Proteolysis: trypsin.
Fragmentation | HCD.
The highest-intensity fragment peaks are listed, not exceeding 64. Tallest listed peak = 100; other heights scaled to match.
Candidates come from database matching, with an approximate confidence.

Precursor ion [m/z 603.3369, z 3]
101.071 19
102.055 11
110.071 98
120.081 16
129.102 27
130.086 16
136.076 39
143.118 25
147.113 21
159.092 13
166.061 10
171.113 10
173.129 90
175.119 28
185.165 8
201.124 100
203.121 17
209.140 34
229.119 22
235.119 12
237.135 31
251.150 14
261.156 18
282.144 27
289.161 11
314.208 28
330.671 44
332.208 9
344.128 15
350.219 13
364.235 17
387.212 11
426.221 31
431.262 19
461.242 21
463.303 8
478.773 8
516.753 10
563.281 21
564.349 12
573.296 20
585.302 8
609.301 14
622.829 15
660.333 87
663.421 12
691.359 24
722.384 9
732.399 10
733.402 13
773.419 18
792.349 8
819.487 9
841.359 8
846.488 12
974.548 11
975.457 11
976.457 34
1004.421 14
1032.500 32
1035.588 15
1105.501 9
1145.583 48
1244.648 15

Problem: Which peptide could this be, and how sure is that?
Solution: TVLIHVLGSDIPHHNR, almost certain

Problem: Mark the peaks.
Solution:
  175.119 y1
  289.161 y2
  426.221 y3
  563.281 y4
  282.144 y4^2
  660.333 y5
  330.671 y5^2
  773.419 y6
  387.212 y6^2
  1032.500 y9
  516.753 y9^2
  1145.583 y10
  573.296 y10^2
  1244.648 y11
  622.829 y11^2
  691.359 y12^2
  201.124 b2
  314.208 b3
  564.349 b5
  663.421 b6
  1035.588 b10
  173.129 a2
  143.118 internal-LG-CO
  171.113 internal-LG
  209.140 internal-HV-CO
  229.119 internal-DI
  235.119 internal-PH
  237.135 internal-HV
  251.150 internal-IH
  350.219 internal-IHV
  364.235 internal-LIH
  463.303 internal-VLIH
  110.071 imm. H

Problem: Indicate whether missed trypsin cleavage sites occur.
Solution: The peptide contains none.

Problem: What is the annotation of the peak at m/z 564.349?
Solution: The ion observed at m/z 564.349 is b5. It represents the first 5 residues (TVLIH), charge 1+.

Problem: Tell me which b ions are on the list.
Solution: b2, b3, b5, b6 and b10.

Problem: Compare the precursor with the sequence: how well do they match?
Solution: That is an error of +2.0 ppm, since the calculated m/z is 603.3357.